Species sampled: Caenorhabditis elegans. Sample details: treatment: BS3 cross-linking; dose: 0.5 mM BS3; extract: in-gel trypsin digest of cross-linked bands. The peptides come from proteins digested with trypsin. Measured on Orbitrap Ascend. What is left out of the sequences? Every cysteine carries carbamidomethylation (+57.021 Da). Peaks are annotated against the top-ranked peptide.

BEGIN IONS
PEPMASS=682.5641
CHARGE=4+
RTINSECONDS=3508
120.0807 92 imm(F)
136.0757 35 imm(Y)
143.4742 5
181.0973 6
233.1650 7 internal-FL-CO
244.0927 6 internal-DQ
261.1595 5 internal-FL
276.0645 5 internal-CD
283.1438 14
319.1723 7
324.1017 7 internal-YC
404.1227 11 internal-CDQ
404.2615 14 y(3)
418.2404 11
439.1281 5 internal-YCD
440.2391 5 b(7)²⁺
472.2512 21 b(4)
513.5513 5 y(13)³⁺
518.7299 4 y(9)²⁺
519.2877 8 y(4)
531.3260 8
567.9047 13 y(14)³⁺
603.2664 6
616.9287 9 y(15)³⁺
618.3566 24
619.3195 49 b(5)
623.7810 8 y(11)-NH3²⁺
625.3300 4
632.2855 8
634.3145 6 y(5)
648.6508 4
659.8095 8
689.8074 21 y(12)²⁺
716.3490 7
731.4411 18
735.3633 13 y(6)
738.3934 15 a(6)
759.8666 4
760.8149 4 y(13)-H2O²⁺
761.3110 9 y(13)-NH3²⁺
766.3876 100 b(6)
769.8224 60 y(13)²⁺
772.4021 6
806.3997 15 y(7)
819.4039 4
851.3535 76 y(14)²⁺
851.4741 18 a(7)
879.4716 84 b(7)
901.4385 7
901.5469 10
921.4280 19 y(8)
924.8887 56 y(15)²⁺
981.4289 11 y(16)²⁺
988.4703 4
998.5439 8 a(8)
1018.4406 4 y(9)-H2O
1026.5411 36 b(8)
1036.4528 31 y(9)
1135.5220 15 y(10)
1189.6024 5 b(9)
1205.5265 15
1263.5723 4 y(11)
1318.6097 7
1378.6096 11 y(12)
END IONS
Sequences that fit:
#1 RISDFFLFYCDQVDDATDDTRK, 99%
Mods: only the fixed ones
Calculated mass: 2726.2282 Da
Mass error: -0.3 ppm
Intensity explained: 83%
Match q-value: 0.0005
From protein: Condensin complex subunit 1 (dpy-28, Q9U2M1)
Position in protein: 983-1004
Taxon: Caenorhabditis elegans
Order taken from the database: R1-D4, T20-K22